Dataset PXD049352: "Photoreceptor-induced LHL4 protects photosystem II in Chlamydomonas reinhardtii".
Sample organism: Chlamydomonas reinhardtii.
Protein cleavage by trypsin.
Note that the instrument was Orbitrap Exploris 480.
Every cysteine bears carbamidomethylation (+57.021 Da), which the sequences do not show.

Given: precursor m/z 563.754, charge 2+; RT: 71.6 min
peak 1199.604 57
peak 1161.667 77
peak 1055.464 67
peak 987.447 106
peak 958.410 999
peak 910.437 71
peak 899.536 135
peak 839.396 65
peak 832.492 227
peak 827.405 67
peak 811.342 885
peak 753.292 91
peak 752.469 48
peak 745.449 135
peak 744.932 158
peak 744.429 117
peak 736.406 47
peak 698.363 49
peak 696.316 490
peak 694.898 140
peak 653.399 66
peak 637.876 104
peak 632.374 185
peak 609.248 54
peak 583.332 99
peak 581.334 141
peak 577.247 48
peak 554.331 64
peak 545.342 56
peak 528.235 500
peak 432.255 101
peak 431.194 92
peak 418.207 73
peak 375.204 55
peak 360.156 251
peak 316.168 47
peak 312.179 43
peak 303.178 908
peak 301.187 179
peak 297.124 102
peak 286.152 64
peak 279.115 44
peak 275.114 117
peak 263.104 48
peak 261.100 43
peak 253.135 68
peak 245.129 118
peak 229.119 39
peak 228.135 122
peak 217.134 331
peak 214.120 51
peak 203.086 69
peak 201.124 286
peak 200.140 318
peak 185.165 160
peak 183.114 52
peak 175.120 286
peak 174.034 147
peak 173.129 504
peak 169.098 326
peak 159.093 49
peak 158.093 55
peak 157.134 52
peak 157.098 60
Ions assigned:
- y1, 175.120
- y2, 303.178
- y3, 418.207
- y5, 696.316
- y6, 811.342
- y7, 958.410
- y8, 1055.464
- y8++, 528.235
- b2, 169.098
- b3, 316.168
- b4, 431.194
- y1-NH3, 158.093
- y2-NH3, 286.152
- internal-PF-CO, 217.134
- internal-PF, 245.129
- internal-FD, 263.104
- internal-MF, 279.115
- internal-PFD, 360.156
- internal-PFDMFD, 753.292
Peptide matches:
- APFDMFDQR, 0.99
Explained intensity: 53%
Backbone bonds with an ion: 7 of 8
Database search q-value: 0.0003
Species: Chlamydomonas reinhardtii
Precursor neutral mass: 1125.493 Da
Further peaks fit a co-eluting peptide: SLVNLGGSKSISISVAR [z=3] - b2 201.124, y4 432.255, y5 545.342, y6 632.374, y8 832.492, y12 1161.667